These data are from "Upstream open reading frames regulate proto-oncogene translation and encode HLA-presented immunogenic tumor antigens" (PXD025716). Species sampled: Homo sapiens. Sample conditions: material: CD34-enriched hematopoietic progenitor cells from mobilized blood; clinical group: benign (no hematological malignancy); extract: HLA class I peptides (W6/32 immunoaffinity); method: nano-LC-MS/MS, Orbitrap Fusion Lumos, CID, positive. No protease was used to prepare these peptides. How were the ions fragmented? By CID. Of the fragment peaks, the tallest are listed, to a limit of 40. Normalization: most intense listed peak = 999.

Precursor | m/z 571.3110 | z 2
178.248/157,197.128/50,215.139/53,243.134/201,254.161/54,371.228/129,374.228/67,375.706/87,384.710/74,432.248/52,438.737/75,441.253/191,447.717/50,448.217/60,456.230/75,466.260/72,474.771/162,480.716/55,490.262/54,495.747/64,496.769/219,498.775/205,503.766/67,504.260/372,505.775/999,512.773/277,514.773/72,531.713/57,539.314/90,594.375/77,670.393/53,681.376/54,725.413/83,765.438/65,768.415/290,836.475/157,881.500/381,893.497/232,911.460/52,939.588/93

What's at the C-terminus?
That is valine (V).

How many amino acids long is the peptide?
11 amino acid residues.

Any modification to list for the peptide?
No modifications to list.

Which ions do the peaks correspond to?
b9-NH3 2+ 438.737, b10-H2O 2+ 503.766, b10-NH3 2+ 504.260, b10 2+ 512.773, y10 2+ 514.773, b5 594.375, b7 765.438, b8 836.475, b9 893.497

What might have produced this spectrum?
LPRNIGNAGMV
Estimated confidence: 0.99
Lower-ranked matches: n/a

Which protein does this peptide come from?
Inositol 1,4,5-triphosphate receptor associated 2 (IRAG2, Q12912), residues 379 to 389.

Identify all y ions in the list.
y10.